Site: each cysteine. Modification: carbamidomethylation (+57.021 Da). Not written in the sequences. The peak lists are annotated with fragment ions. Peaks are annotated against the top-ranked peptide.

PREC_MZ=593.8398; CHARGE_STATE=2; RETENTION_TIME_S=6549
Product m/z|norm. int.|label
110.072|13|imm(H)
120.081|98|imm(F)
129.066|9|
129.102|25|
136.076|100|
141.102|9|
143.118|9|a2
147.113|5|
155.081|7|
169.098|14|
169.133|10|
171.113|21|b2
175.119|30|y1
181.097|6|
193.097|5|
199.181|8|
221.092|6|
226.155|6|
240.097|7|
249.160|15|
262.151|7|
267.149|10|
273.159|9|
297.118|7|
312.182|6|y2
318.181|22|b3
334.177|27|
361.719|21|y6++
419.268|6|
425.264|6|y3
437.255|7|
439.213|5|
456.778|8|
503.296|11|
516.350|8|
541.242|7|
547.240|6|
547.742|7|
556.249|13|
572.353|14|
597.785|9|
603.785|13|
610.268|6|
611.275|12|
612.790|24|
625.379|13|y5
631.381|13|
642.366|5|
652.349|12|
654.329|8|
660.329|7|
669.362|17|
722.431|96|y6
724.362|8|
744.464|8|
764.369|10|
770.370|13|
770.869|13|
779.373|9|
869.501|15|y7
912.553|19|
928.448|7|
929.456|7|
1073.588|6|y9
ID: LGFFPSIIHR
Estimated confidence: 0.99
Modifications: none; Elemental formula: C58H87N15O12; Theoretical neutral mass: 1185.6659 Da; Precursor mass error: -0.7 ppm; Cleavages seen: 8 of 9; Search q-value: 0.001; Cleavage: one end was not made by the enzyme; Order not shown by the fragments: S6-I7

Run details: The biological material was derived from Mus musculus. Label-free quantitative proteomics of integral membrane fractions from brain and other organs of adult wild-type mice, used to compare the abundance of calcium transport systems (PMCA, NCX, SERCA) across tissues. There is one run per tissue. Digestion was done with trypsin.